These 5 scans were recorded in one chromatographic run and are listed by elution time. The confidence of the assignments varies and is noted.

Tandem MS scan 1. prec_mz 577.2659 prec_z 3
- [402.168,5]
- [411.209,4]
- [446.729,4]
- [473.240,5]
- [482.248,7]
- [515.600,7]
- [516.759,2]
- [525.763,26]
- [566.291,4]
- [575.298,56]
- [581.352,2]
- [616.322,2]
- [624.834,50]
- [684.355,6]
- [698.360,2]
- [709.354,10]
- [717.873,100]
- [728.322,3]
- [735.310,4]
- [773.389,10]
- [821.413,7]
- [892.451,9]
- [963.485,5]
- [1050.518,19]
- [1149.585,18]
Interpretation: no peptide assigned
Measured neutral mass: 1728.776 Da

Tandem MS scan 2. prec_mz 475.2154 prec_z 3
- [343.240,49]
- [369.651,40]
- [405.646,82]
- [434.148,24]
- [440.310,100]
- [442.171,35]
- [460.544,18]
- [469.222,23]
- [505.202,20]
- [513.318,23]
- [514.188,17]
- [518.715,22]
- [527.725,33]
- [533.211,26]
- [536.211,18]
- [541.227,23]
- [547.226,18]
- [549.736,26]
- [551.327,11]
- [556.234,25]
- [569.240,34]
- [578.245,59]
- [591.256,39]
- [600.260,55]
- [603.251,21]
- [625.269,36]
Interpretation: none found
Measured neutral mass: 1422.624 Da

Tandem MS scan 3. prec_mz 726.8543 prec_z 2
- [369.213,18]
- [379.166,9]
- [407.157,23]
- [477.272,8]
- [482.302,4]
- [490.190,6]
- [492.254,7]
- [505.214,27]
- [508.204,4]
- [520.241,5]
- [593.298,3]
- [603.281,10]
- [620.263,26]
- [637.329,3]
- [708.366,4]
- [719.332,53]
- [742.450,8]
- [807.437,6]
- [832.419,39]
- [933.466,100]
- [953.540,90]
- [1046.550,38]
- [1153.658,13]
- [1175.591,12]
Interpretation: not identified
Measured neutral mass: 1451.694 Da

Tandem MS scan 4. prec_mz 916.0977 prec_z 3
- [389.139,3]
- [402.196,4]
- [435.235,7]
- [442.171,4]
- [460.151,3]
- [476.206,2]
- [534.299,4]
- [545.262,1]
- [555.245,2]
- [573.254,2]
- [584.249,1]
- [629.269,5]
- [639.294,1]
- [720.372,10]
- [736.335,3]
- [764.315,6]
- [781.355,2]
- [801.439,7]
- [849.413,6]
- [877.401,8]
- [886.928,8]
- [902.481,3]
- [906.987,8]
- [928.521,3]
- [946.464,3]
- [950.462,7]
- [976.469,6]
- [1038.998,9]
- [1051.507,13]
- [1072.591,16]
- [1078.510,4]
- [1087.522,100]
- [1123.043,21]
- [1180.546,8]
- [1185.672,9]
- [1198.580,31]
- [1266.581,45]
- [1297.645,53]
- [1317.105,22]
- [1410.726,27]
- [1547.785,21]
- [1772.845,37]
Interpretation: no confident match
Measured neutral mass: 2745.271 Da

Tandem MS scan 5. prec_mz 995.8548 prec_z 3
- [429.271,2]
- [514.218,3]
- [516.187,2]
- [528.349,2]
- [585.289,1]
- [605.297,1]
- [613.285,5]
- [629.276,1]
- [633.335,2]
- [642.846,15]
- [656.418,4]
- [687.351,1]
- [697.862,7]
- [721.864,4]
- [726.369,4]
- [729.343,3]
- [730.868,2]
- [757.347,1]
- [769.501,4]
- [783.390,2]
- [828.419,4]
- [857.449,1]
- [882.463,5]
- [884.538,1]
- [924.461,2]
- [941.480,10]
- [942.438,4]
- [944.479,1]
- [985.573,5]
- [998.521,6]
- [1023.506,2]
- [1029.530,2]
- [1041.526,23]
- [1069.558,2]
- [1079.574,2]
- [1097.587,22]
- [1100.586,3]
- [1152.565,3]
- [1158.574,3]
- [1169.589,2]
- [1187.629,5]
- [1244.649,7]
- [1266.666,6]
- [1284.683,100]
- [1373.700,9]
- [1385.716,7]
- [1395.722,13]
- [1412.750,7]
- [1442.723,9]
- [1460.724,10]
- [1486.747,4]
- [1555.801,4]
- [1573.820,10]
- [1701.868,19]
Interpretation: not identified
Measured neutral mass: 2984.543 Da

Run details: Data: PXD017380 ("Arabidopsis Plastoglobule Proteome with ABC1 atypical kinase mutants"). Sample from Arabidopsis thaliana. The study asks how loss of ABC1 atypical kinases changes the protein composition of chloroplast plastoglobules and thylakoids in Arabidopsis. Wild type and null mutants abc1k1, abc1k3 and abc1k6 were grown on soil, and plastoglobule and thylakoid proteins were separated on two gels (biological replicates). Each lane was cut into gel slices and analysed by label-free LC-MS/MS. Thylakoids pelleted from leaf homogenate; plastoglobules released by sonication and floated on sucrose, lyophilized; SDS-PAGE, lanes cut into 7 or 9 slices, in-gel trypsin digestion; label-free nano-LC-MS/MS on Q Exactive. Sample details: strain: Col-0; time: 2.5 weeks growth; medium: soil, 16 hour photoperiod. The sample was digested using trypsin. The data come from Q Exactive.